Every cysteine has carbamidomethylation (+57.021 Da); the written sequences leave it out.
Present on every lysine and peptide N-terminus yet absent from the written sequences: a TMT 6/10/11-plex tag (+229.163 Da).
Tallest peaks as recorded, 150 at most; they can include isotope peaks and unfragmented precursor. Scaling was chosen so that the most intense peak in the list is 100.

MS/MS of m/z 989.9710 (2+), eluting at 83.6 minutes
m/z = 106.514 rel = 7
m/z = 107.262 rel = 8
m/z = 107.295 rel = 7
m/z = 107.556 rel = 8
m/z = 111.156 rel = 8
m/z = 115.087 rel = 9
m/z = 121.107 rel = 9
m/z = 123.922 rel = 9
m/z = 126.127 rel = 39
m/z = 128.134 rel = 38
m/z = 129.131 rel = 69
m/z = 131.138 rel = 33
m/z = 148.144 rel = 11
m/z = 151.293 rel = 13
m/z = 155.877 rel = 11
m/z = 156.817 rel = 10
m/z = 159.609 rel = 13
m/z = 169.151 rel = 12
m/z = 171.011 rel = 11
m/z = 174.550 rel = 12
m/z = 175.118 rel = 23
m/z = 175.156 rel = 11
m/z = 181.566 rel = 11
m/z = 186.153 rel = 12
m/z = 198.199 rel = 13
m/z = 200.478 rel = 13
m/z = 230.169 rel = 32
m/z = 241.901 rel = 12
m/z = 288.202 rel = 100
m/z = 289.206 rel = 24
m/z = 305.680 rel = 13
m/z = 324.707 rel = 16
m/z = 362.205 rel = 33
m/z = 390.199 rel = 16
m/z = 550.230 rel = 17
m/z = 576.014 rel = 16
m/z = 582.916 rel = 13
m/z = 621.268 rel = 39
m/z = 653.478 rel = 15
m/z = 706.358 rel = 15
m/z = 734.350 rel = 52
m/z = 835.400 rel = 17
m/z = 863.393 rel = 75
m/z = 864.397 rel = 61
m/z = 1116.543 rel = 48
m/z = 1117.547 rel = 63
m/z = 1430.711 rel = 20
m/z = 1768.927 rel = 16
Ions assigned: 288.202 (y2); 863.393 (b5); 129.131 (tag reporter); 1117.547 (y10 isotope); 864.397 (b5 isotope); 734.350 (b4); 1116.543 (y10); 126.127 (tag reporter); 621.268 (b3); 128.134 (tag reporter); 362.205 (a1); 131.138 (tag reporter); 230.169 (intact tag); 289.206 (y2 isotope); 175.118 (y1); 550.230 (b2); 835.400 (a5); 390.199 (b1); 706.358 (y13-H2O²⁺)
Candidate: CCALEPSLQGACDIR, probability 99%
Formula: C77[13C]4H136N23[15N]O27S3; Precursor error: +0.1 ppm; Share of listed intensity explained: 70%; Bond coverage: 7 of 14; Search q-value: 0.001; Protein: D-aspartate oxidase (DDO, A0ABI7VYI5); Protein positions: 291-305; Species: Felis catus; Observed mass: 1977.927 Da; Stretches of unproven order: P6-D13

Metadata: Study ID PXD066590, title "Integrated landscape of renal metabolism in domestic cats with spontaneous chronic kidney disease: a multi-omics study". The sample was taken from Felis catus. Conditions of this sample: material: kidney cortex. The peptides result from digestion with trypsin. Analysis was carried out on Orbitrap Fusion Lumos.